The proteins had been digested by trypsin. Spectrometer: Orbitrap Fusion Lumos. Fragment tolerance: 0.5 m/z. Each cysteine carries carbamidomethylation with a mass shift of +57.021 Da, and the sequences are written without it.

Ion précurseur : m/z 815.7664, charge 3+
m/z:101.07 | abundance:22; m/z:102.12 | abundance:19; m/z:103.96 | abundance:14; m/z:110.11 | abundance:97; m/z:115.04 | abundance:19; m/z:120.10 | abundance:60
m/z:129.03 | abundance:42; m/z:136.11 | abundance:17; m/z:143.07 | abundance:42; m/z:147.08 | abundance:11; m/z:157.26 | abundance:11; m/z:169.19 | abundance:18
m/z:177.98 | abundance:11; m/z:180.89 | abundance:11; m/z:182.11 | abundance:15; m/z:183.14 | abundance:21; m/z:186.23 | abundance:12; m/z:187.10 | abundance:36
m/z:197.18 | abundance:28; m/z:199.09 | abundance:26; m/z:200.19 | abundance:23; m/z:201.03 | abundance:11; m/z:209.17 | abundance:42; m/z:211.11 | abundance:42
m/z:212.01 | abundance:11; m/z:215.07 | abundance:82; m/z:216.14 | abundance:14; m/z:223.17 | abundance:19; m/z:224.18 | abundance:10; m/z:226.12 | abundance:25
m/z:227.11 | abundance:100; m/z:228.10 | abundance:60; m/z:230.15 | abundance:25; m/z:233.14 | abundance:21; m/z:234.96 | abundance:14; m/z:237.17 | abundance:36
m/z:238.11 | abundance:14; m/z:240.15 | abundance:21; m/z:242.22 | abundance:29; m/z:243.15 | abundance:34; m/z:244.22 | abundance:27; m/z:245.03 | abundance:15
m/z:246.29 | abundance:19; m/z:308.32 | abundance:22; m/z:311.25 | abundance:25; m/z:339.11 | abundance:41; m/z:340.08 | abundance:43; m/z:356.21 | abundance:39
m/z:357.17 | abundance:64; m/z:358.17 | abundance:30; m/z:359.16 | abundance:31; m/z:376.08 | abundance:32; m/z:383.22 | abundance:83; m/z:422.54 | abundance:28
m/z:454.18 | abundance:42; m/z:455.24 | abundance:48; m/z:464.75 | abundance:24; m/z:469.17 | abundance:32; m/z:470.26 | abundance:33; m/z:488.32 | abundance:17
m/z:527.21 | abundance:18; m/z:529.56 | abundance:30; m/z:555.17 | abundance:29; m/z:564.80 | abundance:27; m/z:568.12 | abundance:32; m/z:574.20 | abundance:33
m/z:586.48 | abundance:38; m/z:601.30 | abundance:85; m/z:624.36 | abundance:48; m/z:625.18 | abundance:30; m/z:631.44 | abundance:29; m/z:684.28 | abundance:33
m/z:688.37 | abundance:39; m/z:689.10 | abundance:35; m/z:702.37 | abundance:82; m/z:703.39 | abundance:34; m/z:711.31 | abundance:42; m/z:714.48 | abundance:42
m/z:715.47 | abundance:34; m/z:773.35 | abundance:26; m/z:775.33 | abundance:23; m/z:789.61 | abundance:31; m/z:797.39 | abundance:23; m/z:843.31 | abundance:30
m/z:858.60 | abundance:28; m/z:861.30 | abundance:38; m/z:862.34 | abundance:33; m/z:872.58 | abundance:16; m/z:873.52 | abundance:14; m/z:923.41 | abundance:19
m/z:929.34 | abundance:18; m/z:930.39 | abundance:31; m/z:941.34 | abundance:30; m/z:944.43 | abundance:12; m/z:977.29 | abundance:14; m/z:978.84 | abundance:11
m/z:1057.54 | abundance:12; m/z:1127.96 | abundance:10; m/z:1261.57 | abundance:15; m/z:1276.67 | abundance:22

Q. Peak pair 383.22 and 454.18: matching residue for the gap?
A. Difference 70.96, in line with alanine (A) (residue mass 71.04).

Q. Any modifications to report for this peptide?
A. No, nothing to report.

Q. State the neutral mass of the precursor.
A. That works out to 2444.277 Da: (m/z − 1.00728) × 3.

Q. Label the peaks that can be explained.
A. 110.11 (imm(H)), 601.30 (y5), 383.22 (y3), 702.37 (b6), 215.07 (b2), 120.10 (imm(F)), 454.18 (y4), 129.03 (y1-H2O), 714.48 (y6), 187.10 (a2), 703.39 (b6 13C), 684.28 (b6-H2O), 797.39 (b7-H2O), 246.29 (y2), 923.41 (b17++), 929.34 (y17++ or b9), 872.58 (y16++ or b8), 103.96 (imm(M)), 1057.54 (b10), 147.08 (y1)

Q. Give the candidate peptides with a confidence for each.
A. {"VDMDKLLGGQIGLEDFIFAHVK": "firm, 99%"}

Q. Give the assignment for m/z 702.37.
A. m/z 702.37: b6, the first 6 residues (VDMDKL), charge 1+.

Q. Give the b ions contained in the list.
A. b2, b6, b10 and b17.